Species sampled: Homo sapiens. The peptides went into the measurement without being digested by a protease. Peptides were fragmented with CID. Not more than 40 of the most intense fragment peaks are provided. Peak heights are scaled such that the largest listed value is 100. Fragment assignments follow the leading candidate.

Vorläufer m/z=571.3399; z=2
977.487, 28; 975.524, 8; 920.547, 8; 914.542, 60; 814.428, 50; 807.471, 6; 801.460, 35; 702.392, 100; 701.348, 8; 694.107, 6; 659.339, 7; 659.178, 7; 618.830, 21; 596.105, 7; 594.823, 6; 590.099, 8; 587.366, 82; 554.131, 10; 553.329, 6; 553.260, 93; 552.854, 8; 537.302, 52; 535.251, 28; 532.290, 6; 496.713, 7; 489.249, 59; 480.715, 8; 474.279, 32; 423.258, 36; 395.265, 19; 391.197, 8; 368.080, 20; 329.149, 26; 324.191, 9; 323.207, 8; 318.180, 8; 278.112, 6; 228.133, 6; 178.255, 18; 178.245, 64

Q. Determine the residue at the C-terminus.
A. W = tryptophan.

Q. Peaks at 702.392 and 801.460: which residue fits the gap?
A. Between the peaks lies a gap of 99.068, matching valine (V), for which the residue mass is 99.068.

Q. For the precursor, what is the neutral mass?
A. 1140.665 Da [(m/z − 1.00728) × 2].

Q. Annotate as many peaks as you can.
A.
| m/z | ion |
|---|---|
| 318.180 | y2 |
| 474.279 | y3 |
| 587.366 | y4 |
| 702.392 | y5 |
| 801.460 | y6 |
| 914.542 | y7 |
| 228.133 | b2 |
| 323.207 | b3-H2O |
| 324.191 | b3-NH3 |
| 423.258 | b4-NH3 |
| 537.302 | b5-H2O |
| 807.471 | b7-NH3 |
| 920.547 | b8-NH3 |

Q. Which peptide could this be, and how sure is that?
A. QVLVDIRLW - 0.99

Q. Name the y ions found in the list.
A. y2, y3, y4, y5, y6 and y7.